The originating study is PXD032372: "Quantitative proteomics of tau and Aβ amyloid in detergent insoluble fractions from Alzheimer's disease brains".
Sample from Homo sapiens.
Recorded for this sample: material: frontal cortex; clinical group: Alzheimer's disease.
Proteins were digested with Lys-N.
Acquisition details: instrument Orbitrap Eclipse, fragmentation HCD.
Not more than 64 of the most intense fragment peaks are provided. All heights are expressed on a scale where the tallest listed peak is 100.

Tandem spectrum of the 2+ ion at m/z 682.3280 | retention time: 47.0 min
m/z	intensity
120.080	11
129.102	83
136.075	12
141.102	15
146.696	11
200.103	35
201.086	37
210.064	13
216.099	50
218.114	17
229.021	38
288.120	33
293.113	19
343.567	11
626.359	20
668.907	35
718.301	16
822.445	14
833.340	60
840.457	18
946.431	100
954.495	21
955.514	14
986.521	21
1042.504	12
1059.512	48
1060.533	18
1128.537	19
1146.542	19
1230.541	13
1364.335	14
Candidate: KATQC(cam)EDLLSQA
Match confidence: 90%
Monoisotopic mass: 1362.6449 Da
Precursor error: -2.6 ppm
Bonds covered: 4 of 11
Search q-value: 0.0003
Protein: Arf-GAP with SH3 domain, ANK repeat and PH domain-containing protein 1 (ASAP1, Q9ULH1)
Protein positions: 681-692
Species: Homo sapiens
Measured neutral mass: 1362.641 Da
Fragment annotation:
120.080	11	n/a
129.102	83	n/a
136.075	12	n/a
141.102	15	n/a
146.696	11	n/a
200.103	35	y2-18
201.086	37	y2-17
210.064	13	n/a
216.099	50	int(SQ)
218.114	17	y2
229.021	38	n/a
288.120	33	y3-17
293.113	19	n/a
343.567	11	n/a
626.359	20	n/a
668.907	35	n/a
718.301	16	n/a
822.445	14	n/a
833.340	60	b7
840.457	18	n/a
946.431	100	b8
954.495	21	n/a
955.514	14	n/a
986.521	21	n/a
1042.504	12	b9-17
1059.512	48	b9
1060.533	18	n/a
1128.537	19	b10-18
1146.542	19	b10
1230.541	13	n/a
1364.335	14	n/a